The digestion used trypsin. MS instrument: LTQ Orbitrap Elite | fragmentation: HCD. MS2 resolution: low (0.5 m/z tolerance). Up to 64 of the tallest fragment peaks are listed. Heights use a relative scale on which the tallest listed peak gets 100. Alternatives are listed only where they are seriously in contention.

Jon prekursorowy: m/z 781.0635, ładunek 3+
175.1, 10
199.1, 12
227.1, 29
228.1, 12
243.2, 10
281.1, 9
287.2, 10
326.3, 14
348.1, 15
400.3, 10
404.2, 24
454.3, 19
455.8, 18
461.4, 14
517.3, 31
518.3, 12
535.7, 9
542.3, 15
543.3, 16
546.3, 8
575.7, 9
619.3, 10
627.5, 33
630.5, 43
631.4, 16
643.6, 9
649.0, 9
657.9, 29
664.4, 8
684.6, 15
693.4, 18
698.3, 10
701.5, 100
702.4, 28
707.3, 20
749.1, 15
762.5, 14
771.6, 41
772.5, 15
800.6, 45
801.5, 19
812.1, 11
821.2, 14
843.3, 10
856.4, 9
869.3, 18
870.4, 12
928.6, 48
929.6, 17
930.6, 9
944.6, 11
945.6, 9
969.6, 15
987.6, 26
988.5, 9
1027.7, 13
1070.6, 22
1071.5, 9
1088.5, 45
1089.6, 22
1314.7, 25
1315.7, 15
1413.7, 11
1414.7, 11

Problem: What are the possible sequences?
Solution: YQLHEGDTGSPEVQVAILTQR
Confidence: very high

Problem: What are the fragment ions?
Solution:
ion	m/z
y1	175.1
y3	404.2
y4	517.3
y4 isotope	518.3
b4	542.3
y11^2	627.5
y5	630.5
y5 isotope	631.4
b12-H2O^2	649.0
b12^2	657.9
y6	701.5
y6 isotope	702.4
b13^2	707.3
b14-H2O^2	762.5
b14^2	771.6
y7	800.6
y7 isotope	801.5
b15-H2O^2	812.1
b15^2	821.2
b7	843.3
b16^2	856.4
y8	928.6
y8 isotope	929.6
b8	944.6
y9	1027.7
b10	1088.5
b12	1314.7
b12 isotope	1315.7
b13	1413.7
b13 isotope	1414.7